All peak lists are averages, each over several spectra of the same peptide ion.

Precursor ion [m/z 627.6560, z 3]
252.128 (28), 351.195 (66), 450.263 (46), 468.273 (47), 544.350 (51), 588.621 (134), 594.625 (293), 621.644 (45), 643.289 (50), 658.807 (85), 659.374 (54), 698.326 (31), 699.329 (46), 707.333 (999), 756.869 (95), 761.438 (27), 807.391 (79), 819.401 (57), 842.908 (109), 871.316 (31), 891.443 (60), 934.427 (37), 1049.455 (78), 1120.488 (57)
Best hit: VPATVPPVADDC[Carbamidomethyl]DQLRK [99%]
Molecular formula: C80H133N23O27S; Calculated monoisotopic mass: 1879.9462 Da; Explained intensity: 89%; Backbone bonds with an ion: 12 of 16; Order not shown by the fragments: P7-V8, Q14-K17
Labelled peaks: 707.333 y12^2, 594.625 y16^3, 842.908 y15^2, 756.869 y13^2, 658.807 y11^2, 807.391 y14^2, 1049.455 y8, 351.195 b4-H2O, 891.443 y16^2, 1120.488 y9, 819.401 y6, 659.374 y5, 544.350 y4, 468.273 b5, 450.263 b5-H2O, 621.644 prec-H2O^3, 934.427 y7, 698.326 y12-H2O^2, 761.438 b8

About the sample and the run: In terms of species, the sample is from Zea mays. Fragmentation technique: CID.